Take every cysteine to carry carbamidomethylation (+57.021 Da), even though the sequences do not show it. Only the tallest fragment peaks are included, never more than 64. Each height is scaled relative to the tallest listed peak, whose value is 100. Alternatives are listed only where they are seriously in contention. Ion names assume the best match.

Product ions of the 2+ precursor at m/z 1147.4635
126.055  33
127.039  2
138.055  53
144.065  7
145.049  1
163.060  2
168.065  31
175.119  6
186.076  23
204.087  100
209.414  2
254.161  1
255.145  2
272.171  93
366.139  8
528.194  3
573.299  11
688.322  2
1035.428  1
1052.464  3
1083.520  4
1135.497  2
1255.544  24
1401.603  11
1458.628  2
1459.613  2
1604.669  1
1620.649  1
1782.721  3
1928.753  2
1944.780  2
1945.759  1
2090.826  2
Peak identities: 138.055 [oxonium HexNAc fragment], 144.065 [oxonium HexNAc fragment], 168.065 [oxonium HexNAc-2H2O], 175.119 [y1], 186.076 [oxonium HexNAc-H2O], 204.087 [oxonium HexNAc], 254.161 [y2-H2O], 255.145 [y2-NH3], 272.171 [y2], 366.139 [oxonium HexHexNAc], 528.194 [oxonium Hex2HexNAc], 573.299 [y5], 688.322 [y6], 1052.464 [Y0], 1255.544 [Y1], 1401.603 [Y1+Fuc], 1458.628 [Y2], 1604.669 [Y2+Fuc], 1620.649 [Y3], 1782.721 [Y4], 1944.780 [Y5]
Candidate: SYN[Glycan:HexNAc3Hex3Fuc1]DSVDPR
Match confidence: 0.90
Modifications: an N-glycan of composition HexNAc3Hex3Fuc1 on N3; Mass error: +0.4 ppm; Matched intensity: 87%; Bonds covered: 4 of 8; Order not shown by the fragments: S1-N3, S5-D7

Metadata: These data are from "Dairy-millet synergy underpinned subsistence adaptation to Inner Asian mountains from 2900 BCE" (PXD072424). Experimental condition: organism: Homo sapiens; material: dental calculus; extract: EDTA demineralization, FASP tryptic digest. The peptides come from proteins digested with trypsin. The peptides were measured on Q Exactive HF.